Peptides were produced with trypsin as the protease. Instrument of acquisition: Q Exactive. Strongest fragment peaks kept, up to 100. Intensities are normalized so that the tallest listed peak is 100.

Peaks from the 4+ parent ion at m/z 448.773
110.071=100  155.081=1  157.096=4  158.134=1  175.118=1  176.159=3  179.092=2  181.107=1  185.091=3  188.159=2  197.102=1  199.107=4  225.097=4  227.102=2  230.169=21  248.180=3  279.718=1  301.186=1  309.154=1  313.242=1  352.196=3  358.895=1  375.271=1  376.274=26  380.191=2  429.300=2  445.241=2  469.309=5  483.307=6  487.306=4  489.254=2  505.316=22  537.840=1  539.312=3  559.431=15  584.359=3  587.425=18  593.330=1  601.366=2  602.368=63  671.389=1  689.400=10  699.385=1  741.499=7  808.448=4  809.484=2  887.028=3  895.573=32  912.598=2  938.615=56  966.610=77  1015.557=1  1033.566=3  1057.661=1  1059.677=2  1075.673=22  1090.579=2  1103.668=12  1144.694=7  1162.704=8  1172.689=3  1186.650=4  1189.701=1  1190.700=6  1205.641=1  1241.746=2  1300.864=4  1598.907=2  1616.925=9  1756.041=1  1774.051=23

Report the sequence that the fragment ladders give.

The precursor has m/z 448.773 and charge 4+, which gives a neutral mass of 1791.063 Da.

For the y series, read from the C-terminus and start from water plus a proton (19.018):
y1 376.274: +357.256 = K(+229.16)
y2 505.316: +129.042 = E
y3 602.368: +97.052 = P
y4 689.400: +87.032 = S
y 1205.641: +516.241 = a stretch that the mass alone does not identify
Subtracting the last y ion from MH+: 586.43 = K(+229.16) with the terminal +229.16

The b ions, taken from the N-terminus, build up from a proton (1.007):
b1 587.425: +586.418 = K(+229.16) with the terminal +229.16
b3 741.499: +154.074 = a gap, perhaps G + P
b5 895.573: +154.074 = a gap, perhaps G + P
b6 966.610: +71.037 = A
b7 1103.668: +137.058 = H
b8 1190.700: +87.032 = S
The whole peptide (MH+ - H2O) lies 583.36 above the last b ion, matching a stretch that the mass alone does not identify

Together the steps give (+229.16)-K(+229.16)(154.074 Da)(154.074 Da)AHSPEK(+229.16), with each open stretch written as its mass.

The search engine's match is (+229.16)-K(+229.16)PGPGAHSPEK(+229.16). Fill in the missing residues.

- PG: calculated 154.074, observed 154.074
- PG: calculated 154.074, observed 154.074
Peptide mass: 1791.061 Da (calculated).

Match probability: 0.99
Assigned peaks: 110.071 Imm-H, 966.610 b6, 602.368 y3, 938.615 a6, 895.573 b5, 376.274 y1, 1075.673 a7, 505.316 y2, 230.169 whole tag, 587.425 b1, 559.431 a1, 1103.668 b7, 689.400 y4, 1162.704 a8, 741.499 b3, 1190.700 b8, 157.096 internal SP-CO, 225.097 internal HS, 199.107 internal PE-CO, 808.448 y5-H2O, 487.306 y2-H2O, 1172.689 b8-H2O, 185.091 internal SP, 1033.566 y8-H2O, 584.359 y3-H2O, 380.191 internal PGPGA, 227.102 internal PE, 1090.579 y9-H2O, 309.154 internal PGPG, 671.389 y4-H2O, 1205.641 y10, 155.081 internal PG, 197.102 internal HS-CO